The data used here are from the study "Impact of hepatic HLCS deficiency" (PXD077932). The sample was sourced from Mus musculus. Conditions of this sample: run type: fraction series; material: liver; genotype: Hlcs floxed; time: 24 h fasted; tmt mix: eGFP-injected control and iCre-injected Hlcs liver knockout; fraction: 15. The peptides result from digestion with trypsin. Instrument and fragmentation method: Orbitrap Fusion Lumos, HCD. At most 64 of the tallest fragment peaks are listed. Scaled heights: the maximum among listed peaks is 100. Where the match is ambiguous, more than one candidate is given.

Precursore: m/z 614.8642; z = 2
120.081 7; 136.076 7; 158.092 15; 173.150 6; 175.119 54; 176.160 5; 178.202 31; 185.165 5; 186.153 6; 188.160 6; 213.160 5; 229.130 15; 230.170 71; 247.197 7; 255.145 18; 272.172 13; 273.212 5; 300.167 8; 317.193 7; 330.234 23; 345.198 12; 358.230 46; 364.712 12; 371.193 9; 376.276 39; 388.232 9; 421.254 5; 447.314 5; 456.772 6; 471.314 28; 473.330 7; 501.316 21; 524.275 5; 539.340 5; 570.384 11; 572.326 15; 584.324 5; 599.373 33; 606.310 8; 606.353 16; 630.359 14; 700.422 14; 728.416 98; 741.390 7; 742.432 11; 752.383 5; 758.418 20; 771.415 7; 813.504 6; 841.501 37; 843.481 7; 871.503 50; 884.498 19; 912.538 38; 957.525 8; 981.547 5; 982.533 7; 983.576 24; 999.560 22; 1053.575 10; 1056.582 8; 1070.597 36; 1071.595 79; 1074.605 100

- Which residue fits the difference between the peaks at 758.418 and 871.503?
  The separation is 113.085, consistent with leucine or isoleucine (L/I) at residue mass 113.084.

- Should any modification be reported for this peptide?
  Yes, it bears a TMT 6/10/11-plex tag on the N-terminus.

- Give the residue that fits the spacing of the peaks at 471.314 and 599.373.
  The difference is 128.059, which corresponds to glutamine (Q), residue mass 128.059.

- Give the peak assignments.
  175.119 [y(1)+], 317.193 [y(3)+], 388.232 [y(4)+], 501.316 [y(5)+], 630.359 [y(6)+], 758.418 [y(7)+], 871.503 [y(8)+], 358.230 [b(1)+], 471.314 [b(2)+], 599.373 [b(3)+], 728.416 [b(4)+], 841.501 [b(5)+], 912.538 [b(6)+], 983.576 [b(7)+], 158.092 [y(1)-NH3+], 229.130 [y(2)-NH3+], 300.167 [y(3)-NH3+], 741.390 [y(7)-NH3+], 330.234 [a(1)+], 700.422 [a(4)+], 813.504 [a(5)+], 606.353 [p-NH3++], 371.193 [int(LQE)], 230.170 [tag ion]

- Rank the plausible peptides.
  (tmt)-QLQEIAAAR (0.99)

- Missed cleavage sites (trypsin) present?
  No missed sites.

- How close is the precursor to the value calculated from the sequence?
  Calculated m/z 614.8642 implies an error of 0.0 ppm.